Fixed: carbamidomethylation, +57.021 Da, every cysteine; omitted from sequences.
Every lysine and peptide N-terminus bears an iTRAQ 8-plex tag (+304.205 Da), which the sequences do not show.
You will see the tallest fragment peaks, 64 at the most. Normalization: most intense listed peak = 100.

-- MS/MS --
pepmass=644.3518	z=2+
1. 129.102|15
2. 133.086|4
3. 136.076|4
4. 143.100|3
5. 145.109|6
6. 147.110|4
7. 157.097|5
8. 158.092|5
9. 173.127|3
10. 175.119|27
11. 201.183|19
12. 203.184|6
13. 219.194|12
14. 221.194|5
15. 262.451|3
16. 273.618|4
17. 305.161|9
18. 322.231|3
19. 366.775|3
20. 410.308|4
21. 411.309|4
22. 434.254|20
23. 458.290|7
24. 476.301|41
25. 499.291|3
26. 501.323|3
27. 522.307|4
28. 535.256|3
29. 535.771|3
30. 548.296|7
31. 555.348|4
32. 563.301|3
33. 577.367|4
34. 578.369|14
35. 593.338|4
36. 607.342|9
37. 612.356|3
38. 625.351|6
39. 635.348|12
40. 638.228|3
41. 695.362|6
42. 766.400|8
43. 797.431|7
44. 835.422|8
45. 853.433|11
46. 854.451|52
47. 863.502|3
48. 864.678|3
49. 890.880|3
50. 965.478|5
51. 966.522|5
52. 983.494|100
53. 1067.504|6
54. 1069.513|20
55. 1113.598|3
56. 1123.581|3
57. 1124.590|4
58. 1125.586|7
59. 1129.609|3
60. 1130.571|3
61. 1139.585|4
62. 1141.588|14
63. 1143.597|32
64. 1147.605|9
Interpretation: EGGFASLFR
P(correct): 0.99
Calculated monoisotopic mass: 1286.6926 Da | Matched intensity: 30% | Cleavages seen: 8 of 8 | Observed mass: 1286.689 Da
Peak identities: 158.092 y1-NH3; 175.119 y1; 305.161 y2-NH3; 434.254 b1; 522.307 y4; 548.296 b3; 593.338 y5; 635.348 precursor-H2O^2; 695.362 b4; 766.400 b5; 797.431 y7; 835.422 b6-H2O; 853.433 b6; 854.451 y8; 966.522 b7; 1113.598 b8

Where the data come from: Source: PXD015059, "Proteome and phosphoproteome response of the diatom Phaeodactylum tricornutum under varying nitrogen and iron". The sample was obtained from Phaeodactylum tricornutum. Trypsin digestion, iTRAQ 8-plex labelling, fractionation, IMAC phosphopeptide enrichment for phospho runs, LC-MS/MS on LTQ Orbitrap Velos or Velos Pro. Acquisition instrument: LTQ Orbitrap Velos.